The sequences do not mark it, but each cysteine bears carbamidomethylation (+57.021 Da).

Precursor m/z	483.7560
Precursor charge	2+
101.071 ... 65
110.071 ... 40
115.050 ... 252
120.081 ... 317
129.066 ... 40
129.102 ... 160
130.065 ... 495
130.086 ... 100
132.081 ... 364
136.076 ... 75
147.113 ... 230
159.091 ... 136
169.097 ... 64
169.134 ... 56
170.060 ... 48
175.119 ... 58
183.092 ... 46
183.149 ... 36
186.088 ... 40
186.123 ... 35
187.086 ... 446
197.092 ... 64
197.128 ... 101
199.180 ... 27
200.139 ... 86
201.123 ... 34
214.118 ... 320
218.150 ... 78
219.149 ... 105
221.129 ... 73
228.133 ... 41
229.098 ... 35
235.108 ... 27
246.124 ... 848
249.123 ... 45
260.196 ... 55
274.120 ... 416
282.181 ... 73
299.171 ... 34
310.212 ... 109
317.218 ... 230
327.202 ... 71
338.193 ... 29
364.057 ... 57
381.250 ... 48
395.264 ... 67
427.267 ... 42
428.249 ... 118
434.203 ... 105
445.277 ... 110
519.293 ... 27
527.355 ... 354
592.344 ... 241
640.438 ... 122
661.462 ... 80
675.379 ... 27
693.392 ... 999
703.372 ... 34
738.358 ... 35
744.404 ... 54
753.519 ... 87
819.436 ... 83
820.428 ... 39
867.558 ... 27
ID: SWTFQGLK
Certainty: confident
PTMs: none
Calculated monoisotopic mass: 965.4971 Da
Mass error: +0.4 ppm
Intensity explained: 50%
Bonds covered: 6 of 7
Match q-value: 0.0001
Taxon: Danio rerio
Measured neutral mass: 965.497 Da
Residues the ladder does not order: S1-W2
Assigned peaks:
- 693.39: y6
- 246.12: a2
- 274.12: b2
- 120.08: immonium F
- 592.34: y5
- 147.11: y1
- 317.22: y3
- 129.10: y1-18
- 159.09: immonium W
- 428.25: y4-17
- 445.28: y4
- 434.20: TFQG internal
- 130.09: y1-17
- 221.13: TF-28 internal
- 101.07: immonium Q
- 260.20: y2
- 249.12: TF internal
- 427.27: y4-18
- 186.09: QG internal
- 299.17: QGL internal
- 338.19: y6-18(2+)
- 675.38: y6-18

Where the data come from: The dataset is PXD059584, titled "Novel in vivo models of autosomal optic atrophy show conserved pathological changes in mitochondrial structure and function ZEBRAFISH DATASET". The sample under study is from Danio rerio. Recorded for this sample: material: larval heads. enzyme=trypsin. Mass spectrometer used: Q Exactive. The peak lists were processed by MaxQuant, which moves fragments of known charge to their 1+ m/z.